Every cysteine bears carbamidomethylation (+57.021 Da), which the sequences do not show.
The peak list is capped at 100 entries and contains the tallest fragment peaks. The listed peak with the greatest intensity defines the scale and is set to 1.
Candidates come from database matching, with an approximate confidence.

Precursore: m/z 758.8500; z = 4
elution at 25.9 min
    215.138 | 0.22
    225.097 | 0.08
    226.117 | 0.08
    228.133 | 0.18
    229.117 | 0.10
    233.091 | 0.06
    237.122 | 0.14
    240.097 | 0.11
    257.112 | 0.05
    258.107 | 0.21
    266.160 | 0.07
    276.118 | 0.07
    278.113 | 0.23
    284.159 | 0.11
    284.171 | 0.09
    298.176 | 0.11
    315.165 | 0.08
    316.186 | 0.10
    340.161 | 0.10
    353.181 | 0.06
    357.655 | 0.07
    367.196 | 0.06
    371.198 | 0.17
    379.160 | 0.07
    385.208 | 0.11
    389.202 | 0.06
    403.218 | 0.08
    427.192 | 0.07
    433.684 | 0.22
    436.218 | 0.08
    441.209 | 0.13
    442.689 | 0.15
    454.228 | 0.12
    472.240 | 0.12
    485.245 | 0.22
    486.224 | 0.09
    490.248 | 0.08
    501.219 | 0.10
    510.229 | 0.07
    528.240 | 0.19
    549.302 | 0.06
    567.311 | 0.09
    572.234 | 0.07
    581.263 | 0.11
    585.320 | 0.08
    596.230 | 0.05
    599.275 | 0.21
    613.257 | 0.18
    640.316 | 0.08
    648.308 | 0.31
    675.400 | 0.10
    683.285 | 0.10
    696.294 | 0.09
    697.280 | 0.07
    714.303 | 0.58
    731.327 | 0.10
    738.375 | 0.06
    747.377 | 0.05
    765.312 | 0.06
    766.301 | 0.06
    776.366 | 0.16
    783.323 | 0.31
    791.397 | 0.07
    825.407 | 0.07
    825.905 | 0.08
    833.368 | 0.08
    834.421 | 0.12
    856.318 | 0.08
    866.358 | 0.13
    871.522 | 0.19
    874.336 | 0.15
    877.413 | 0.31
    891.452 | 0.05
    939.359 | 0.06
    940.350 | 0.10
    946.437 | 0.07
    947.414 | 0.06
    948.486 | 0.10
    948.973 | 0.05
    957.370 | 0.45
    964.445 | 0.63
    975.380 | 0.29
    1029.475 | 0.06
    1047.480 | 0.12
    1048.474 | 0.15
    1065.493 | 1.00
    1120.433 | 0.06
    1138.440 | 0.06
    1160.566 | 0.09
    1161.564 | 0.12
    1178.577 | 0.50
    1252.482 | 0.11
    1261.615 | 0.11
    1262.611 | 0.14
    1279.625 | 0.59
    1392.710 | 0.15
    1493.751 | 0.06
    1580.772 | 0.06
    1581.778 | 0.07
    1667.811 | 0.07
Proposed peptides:
* TPQNSADCTYNLSSTLTLTSTQYNSHK (confidence 90%)
* PTQNSADCTYNLSSTLTLTSTQYNSHK (confidence 10%)
The peaks leave doubt about the order of one residue pair.
Molecular formula: C126H198N36O49S
Calculated mass: 3031.3829 Da
Mass error: -4.0 ppm
Share of listed intensity explained: 73%
Cleavages seen: 22 of 26
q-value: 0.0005
Observed mass: 3031.371 Da
Order not shown by the fragments: T1-N4, H26-K27
Fragment annotation, taking the likeliest candidate:
internal TL: 215.14
internal SH: 225.10
internal PQ: 226.12
internal NL: 228.13
internal SST-H2O: 258.11
y2-H2O: 266.16
internal SST: 276.12
internal YN: 278.11
y2: 284.17
internal TLT-H2O: 298.18
internal NLS: 315.17
internal TLT: 316.19
internal PQN: 340.16
y3: 371.20
internal TYN: 379.16
internal LSST: 389.20
internal STLT: 403.22
internal PQNS: 427.19
b4: 441.21
y4: 485.25
b5-H2O: 510.23
b5: 528.24
b6-H2O: 581.26
b6: 599.28
internal PQNSAD: 613.26
y11++: 640.32
y5: 648.31
b7-H2O: 696.29
b7-NH3: 697.28
b7: 714.30
y13-H2O++: 738.38
y13++: 747.38
y6: 776.37
y15-H2O++: 825.41
y15-NH3++: 825.91
y15++: 834.42
b8-H2O: 856.32
b8: 874.34
y7: 877.41
y8-H2O: 946.44
y8-NH3: 947.41
b9-H2O: 957.37
y8: 964.45
b9: 975.38
y9-H2O: 1047.48
y9-NH3: 1048.47
y9: 1065.49
b10-H2O: 1120.43
b10: 1138.44
y10-H2O: 1160.57
y10-H2O 13C: 1161.56
y10: 1178.58
b11: 1252.48
y11-H2O: 1261.62
y11-NH3: 1262.61
y11: 1279.63
y12: 1392.71
y13: 1493.75
y14: 1580.77
y14 13C: 1581.78
y15: 1667.81

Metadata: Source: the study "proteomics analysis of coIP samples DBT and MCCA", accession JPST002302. This sample is of Mus musculus origin. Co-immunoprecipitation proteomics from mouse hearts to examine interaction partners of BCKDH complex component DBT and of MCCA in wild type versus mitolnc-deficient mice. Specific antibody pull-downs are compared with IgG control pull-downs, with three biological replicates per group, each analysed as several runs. Sample conditions: treatment: anti-DBT antibody pull-down. Cleaved with trypsin. The instrument was Q Exactive, and the fragmentation method was HCD.